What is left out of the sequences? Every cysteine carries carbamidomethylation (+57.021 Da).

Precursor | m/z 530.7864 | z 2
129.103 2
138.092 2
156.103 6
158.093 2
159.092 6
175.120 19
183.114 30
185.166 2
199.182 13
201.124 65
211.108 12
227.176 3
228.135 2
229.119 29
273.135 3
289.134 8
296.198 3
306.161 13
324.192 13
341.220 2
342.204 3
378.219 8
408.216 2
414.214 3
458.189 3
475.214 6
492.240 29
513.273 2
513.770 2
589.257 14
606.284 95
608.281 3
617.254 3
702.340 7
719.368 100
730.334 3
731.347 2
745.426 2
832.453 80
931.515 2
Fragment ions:
175.120,y1
306.161,y2
492.240,y3
606.284,y4
719.368,y5
832.453,y6
931.515,y7
229.119,b2
342.204,b3
158.093,y1-NH3
289.134,y2-NH3
475.214,y3-NH3
589.257,y4-NH3
702.340,y5-NH3
408.216,y6-NH3++
211.108,b2-H2O
324.192,b3-H2O
201.124,a2
199.182,internal-IL-CO
227.176,internal-IL
228.135,internal-LN
341.220,internal-ILN
414.214,internal-LNW
159.092,W immonium
Top hit: EVILNWMR
Certainty: almost certain, 99%
Monoisotopic mass: 1059.5535 Da
Explained intensity: 88%
From protein: Mitogen-activated protein kinase 12 (MAPK12, P53778)
Organism: Homo sapiens
Order not fixed by the main ion series: none

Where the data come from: Species sampled: Homo sapiens. Precursor fragmentation: HCD.